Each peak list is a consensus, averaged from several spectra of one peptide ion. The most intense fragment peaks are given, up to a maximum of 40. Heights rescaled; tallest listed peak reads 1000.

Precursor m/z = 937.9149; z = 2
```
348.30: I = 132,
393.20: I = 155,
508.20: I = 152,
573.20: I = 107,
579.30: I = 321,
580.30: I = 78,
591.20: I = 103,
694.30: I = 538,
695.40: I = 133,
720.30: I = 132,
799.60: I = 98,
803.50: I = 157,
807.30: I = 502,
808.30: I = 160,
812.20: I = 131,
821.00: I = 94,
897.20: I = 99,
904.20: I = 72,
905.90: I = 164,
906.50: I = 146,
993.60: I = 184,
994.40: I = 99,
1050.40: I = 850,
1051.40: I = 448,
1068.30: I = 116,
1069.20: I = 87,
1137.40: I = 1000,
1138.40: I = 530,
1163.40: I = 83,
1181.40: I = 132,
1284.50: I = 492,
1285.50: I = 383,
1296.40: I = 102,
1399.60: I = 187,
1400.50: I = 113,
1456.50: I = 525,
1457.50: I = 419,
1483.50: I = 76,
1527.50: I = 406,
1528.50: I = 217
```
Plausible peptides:
1. M[+15.9949]SLAGDFSGADIDADAFR: high
Formula: C79H119N21O30S
Bond coverage: 13 of 17
Source protein: Protein AsmA (asmA, P28249)
Location: 428-445
Order taken from the database: M1-S2, A10-D11, A16-R18
Ion assignments:
```
348.30: I = 132 [b3],
393.20: I = 155 [y3],
508.20: I = 152 [y4],
573.20: I = 107 [b6-H2O],
579.30: I = 321 [y5],
580.30: I = 78 [y5 iso1],
591.20: I = 103 [b6],
694.30: I = 538 [y6],
695.40: I = 133 [y6 iso1],
720.30: I = 132 [b7-H2O],
799.60: I = 98 [unknown],
803.50: I = 157 [unknown],
807.30: I = 502 [y7],
808.30: I = 160 [y7 iso1],
812.20: I = 131 [unknown],
821.00: I = 94 [y16++],
897.20: I = 99 [unknown],
904.20: I = 72 [y8-H2O],
905.90: I = 164 [unknown],
906.50: I = 146 [unknown],
993.60: I = 184 [y9],
994.40: I = 99 [y9 iso1],
1050.40: I = 850 [y10],
1051.40: I = 448 [y10 iso1],
1068.30: I = 116 [b11],
1069.20: I = 87 [b11 iso1],
1137.40: I = 1000 [y11],
1138.40: I = 530 [y11 iso1],
1163.40: I = 83 [b12-H2O],
1181.40: I = 132 [b12],
1284.50: I = 492 [y12],
1285.50: I = 383 [y12 iso1],
1296.40: I = 102 [b13],
1399.60: I = 187 [y13],
1400.50: I = 113 [y13 iso1],
1456.50: I = 525 [y14],
1457.50: I = 419 [y14 iso1],
1483.50: I = 76 [unknown],
1527.50: I = 406 [y15],
1528.50: I = 217 [y15 iso1]
```

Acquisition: Sample from Escherichia coli. Acquired with CID fragmentation. Low-resolution MS/MS; allow 0.5 m/z on fragment masses.